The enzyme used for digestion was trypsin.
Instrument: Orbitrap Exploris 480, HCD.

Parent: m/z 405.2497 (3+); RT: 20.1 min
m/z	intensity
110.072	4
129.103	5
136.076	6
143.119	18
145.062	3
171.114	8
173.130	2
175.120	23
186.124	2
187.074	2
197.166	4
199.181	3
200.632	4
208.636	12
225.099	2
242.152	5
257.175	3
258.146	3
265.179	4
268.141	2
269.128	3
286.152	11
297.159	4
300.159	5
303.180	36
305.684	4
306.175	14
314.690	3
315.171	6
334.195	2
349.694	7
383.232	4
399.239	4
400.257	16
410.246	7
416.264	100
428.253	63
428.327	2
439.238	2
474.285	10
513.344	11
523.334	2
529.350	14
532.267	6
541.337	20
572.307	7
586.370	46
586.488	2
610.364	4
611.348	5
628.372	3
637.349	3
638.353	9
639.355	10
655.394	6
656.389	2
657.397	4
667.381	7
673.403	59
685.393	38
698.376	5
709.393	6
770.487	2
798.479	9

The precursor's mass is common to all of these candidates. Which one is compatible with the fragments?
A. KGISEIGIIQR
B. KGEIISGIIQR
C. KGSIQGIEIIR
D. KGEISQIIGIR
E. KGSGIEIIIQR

Candidate B. Ion types: b and y; matched: 13 for A, 16 for B, 2 for C, 5 for D and 10 for E.

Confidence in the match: confident
Ion assignments: 175.120 is y1, 303.180 is y2, 416.264 is y3, 208.636 is y3^2, 529.350 is y4, 265.179 is y4^2, 586.370 is y5, 673.403 is y6, 186.124 is b2, 315.171 is b3, 428.253 is b4, 541.337 is b5, 628.372 is b6, 314.690 is b6^2, 685.393 is b7, 798.479 is b8, 286.152 is y2-NH3, 655.394 is y6-H2O, 297.159 is b3-H2O, 410.246 is b4-H2O, 523.334 is b5-H2O, 610.364 is b6-H2O, 611.348 is b6-NH3, 305.684 is b6-H2O^2, 306.175 is b6-NH3^2, 667.381 is b7-H2O, 334.195 is b7-H2O^2, 400.257 is a4, 513.344 is a5, 657.397 is a7, 770.487 is a8, 143.119 is int. GI-CO, 145.062 is int. SG, 171.114 is int. GI, 187.074 is int. GE, 242.152 is int. IQ, 258.146 is int. ISG, 300.159 is int. GEI